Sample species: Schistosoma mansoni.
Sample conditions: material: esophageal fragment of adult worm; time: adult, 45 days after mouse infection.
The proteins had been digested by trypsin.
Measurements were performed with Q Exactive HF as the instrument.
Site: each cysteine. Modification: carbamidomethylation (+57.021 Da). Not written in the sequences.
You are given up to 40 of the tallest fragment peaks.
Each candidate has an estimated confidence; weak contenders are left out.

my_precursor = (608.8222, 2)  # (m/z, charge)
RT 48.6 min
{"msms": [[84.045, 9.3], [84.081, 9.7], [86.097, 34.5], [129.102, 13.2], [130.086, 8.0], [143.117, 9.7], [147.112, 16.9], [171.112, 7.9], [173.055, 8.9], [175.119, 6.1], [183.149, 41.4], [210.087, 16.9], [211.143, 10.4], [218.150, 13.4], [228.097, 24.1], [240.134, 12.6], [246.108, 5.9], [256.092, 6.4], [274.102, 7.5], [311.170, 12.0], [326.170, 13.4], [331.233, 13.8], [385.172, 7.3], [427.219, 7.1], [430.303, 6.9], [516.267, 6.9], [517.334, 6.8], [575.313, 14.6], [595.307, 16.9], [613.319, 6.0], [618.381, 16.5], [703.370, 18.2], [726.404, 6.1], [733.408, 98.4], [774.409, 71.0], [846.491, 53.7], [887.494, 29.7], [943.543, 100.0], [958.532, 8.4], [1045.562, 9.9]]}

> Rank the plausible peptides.
1) DGTPIDTSVLAK | firm, 99%

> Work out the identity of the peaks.
imm(K-17) at 84.08, imm(L/I) at 86.10, y(1)-18 at 129.10, y(1)-17 at 130.09, y(1) at 147.11, b(2) at 173.06, int(PI-28) at 183.15, int(PI) at 211.14, y(2) at 218.15, a(3) at 246.11, b(3)-18 at 256.09, b(3) at 274.10, int(PID) at 326.17, y(3) at 331.23, int(TPID) at 427.22, y(4) at 430.30, y(5) at 517.33, int(PIDTSV) at 613.32, y(6) at 618.38, y(7) at 733.41, y(8) at 846.49, y(9) at 943.54

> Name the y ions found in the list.
y1, y2, y3, y4, y5, y6, y7, y8 and y9.

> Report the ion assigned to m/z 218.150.
m/z 218.150, ion y(2), the last 2 residues (AK), charge 1+.